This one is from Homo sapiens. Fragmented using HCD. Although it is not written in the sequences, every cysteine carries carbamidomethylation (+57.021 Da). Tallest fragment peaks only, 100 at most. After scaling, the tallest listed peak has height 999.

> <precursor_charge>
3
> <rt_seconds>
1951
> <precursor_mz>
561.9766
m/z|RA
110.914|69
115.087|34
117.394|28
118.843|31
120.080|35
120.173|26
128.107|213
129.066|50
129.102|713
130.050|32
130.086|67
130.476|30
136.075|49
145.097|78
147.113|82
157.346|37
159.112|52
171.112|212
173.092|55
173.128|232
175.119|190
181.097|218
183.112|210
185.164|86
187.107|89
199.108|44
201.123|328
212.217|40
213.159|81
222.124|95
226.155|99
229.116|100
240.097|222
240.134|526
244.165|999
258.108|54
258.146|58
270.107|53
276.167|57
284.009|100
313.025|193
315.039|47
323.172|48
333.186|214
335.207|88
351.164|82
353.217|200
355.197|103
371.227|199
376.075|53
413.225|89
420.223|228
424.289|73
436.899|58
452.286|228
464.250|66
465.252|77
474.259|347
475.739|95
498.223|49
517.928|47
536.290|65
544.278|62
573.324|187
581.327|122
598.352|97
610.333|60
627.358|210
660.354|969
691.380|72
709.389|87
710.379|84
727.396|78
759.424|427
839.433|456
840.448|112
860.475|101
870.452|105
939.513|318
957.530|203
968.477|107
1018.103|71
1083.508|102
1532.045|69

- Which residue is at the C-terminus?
  The residue is lysine (K).

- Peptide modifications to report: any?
  The answer is no.

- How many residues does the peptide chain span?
  Length: 15 residues.

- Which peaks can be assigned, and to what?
  129.102 -> y(1)-H2O | 130.086 -> y(1)-NH3 | 147.113 -> y(1) | 171.112 -> internal PT-CO | 173.128 -> internal TV-CO | 181.097 -> internal PT-H2O | 183.112 -> internal TV-H2O | 185.164 -> internal IV-CO | 187.107 -> y(3)++ | 199.108 -> internal PT | 201.123 -> internal TV | 213.159 -> internal IV | 226.155 -> y(2)-H2O | 229.116 -> y(4)-NH3++ | 240.097 -> internal EQ-H2O | 240.134 -> b(2)-H2O | 244.165 -> y(2) | 258.108 -> internal EQ | 258.146 -> b(2) | 353.217 -> b(3)-H2O | 355.197 -> y(3)-H2O | 371.227 -> b(3) | 452.286 -> b(4)-H2O | 474.259 -> y(4) | 573.324 -> y(5) | 581.327 -> b(5)-H2O | 660.354 -> y(6) | 709.389 -> b(6)-H2O | 710.379 -> b(6)-NH3 | 727.396 -> b(6) | 759.424 -> y(7) | 860.475 -> y(8) | 939.513 -> y(9)-H2O | 957.530 -> y(9)

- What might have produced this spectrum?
  EKIVEQPTVSVTEPK (99%)

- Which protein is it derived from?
  DNA polymerase delta subunit 3 (POLD3, Q15054), residues 260 to 274.